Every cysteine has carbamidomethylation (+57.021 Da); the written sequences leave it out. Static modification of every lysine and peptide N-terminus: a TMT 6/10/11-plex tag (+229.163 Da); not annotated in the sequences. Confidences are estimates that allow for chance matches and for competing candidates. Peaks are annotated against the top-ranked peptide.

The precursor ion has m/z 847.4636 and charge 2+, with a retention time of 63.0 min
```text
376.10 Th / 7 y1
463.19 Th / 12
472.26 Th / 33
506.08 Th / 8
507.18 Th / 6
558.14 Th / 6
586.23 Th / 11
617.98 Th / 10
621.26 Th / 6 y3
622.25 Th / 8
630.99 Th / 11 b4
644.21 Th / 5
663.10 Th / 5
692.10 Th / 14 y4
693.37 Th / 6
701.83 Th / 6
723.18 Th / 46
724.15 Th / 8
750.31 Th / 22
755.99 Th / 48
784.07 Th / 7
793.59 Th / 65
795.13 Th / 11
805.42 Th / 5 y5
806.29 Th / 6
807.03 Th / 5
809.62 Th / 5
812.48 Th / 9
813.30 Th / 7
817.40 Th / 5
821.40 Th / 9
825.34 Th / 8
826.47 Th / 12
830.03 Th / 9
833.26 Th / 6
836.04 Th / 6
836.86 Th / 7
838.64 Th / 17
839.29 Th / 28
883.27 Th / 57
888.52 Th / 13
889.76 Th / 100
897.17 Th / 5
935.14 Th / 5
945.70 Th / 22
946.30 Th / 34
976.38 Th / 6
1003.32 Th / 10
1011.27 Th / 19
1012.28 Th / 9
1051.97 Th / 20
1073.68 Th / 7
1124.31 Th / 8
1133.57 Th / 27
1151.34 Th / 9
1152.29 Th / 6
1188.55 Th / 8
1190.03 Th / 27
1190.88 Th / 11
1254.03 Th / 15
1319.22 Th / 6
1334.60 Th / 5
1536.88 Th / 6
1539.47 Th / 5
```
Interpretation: NSLSEEIANMK (confidence 98%)
Modifications: only the fixed ones | Theoretical neutral mass: 1692.9122 Da | Error: +0.3 ppm | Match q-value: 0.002 | Protein: Liprin-alpha-3 (Ppfia3, P60469) | Residues whose order the peaks leave open: N1-S4, N9-M10

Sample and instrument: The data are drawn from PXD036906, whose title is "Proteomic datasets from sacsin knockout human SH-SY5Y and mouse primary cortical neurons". The biological source of the sample is Mus musculus. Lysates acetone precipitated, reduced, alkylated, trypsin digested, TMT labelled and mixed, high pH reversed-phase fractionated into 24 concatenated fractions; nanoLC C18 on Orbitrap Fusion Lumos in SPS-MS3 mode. Protease: trypsin. The spectra were recorded with CID fragmentation. Low-resolution MS/MS; allow 0.5 m/z on fragment masses.